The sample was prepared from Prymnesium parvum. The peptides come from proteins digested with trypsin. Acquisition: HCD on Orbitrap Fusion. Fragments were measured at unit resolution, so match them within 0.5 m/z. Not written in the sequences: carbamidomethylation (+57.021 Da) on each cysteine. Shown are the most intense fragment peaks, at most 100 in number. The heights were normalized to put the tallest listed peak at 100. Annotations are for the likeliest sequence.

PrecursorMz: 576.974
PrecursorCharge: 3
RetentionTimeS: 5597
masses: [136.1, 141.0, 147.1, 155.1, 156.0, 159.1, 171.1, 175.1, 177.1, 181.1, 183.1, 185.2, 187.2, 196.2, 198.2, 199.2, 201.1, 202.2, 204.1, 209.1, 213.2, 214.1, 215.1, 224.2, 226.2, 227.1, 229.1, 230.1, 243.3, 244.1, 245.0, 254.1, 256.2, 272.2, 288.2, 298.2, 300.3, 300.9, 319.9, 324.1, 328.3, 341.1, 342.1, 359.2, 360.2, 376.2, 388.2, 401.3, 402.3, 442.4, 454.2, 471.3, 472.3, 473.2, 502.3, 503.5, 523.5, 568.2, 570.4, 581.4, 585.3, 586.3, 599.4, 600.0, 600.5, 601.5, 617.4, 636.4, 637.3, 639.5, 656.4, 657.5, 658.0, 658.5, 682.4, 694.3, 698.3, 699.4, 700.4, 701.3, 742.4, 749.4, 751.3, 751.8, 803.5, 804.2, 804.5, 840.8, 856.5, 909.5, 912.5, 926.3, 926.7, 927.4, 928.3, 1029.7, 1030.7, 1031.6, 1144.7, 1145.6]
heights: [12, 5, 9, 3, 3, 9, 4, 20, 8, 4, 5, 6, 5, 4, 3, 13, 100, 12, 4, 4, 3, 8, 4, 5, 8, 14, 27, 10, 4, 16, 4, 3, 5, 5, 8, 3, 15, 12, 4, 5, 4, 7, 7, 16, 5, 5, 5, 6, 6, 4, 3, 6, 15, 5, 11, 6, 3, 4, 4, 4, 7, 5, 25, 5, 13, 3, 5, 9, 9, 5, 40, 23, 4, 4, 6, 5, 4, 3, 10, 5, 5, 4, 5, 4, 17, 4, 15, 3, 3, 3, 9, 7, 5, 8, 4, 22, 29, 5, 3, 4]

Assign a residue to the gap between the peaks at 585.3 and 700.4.
Observed 115.1, residue mass 115.0, matched to aspartate (D).

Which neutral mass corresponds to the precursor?
That works out to 1727.900 Da: (m/z − 1.00728) × 3.

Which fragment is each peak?
175.1 -> y1 +R, 288.2 -> y2 +L, 401.3 -> y3 +L, 502.3 -> y4 +T, 599.4 -> y5 +P, 300.3 -> y5^2+, 656.4 -> y6 +G, 803.5 -> y7 +F, 1029.7 -> y9 +PE, 1144.7 -> y10 +D, 637.3 -> y11^2+ +K, 694.3 -> y12^2+ +D, 229.1 -> b2 +DL, 585.3 -> b5 +IDK, 700.4 -> b6 +D, 581.4 -> y5-H2O, 682.4 -> b6-H2O, 201.1 -> a2, 701.3 -> b6 M+1

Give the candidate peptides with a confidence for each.
DLIDKDPEFGPTLLR (prob. 99%)